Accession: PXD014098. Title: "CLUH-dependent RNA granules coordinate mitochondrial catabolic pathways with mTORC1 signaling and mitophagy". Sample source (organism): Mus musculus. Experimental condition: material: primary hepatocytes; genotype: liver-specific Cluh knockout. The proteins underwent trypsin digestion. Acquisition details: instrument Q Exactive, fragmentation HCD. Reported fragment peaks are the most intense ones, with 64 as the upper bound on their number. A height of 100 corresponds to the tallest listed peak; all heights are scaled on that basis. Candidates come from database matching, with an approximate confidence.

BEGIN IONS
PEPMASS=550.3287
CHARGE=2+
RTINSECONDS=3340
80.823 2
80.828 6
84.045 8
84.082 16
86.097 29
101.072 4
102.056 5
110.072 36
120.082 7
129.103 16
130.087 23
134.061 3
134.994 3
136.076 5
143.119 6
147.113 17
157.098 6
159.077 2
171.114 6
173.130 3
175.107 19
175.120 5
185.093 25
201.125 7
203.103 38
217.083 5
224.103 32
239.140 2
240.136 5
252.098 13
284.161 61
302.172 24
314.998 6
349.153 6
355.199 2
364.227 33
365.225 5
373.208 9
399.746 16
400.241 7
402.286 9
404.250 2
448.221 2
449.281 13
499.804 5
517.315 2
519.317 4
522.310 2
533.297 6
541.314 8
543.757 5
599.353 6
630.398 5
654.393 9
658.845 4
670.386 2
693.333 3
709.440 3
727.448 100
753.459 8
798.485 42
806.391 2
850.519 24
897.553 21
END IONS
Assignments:
147.113 → y1
402.286 → y3
517.315 → y4
630.398 → y5
727.448 → y6
364.227 → y6^2+
798.485 → y7
399.746 → y7^2+
897.553 → y8
449.281 → y8^2+
499.804 → y9^2+
203.103 → b2
302.172 → b3
373.208 → b4
129.103 → y1-H2O
130.087 → y1-NH3
709.440 → y6-H2O
185.093 → b2-H2O
284.161 → b3-H2O
355.199 → b4-H2O
175.107 → a2
143.119 → int VA-CO
171.114 → int VA
173.130 → int TV-CO
201.125 → int TV
84.082 → imm K-NH3
86.097 → imm L/I
Rank 1: TTVAPLDRVK
Confidence: near certain
Monoisotopic mass: 1098.6397 Da; Mass error: +2.9 ppm; Matched intensity: 68%; Source protein: Solute carrier family 25 member 16 (Slc25a16, Q8C0K5); Protein positions: 52-61; Neutral mass: 1098.643 Da; Residues whose order the peaks leave open: R8-V9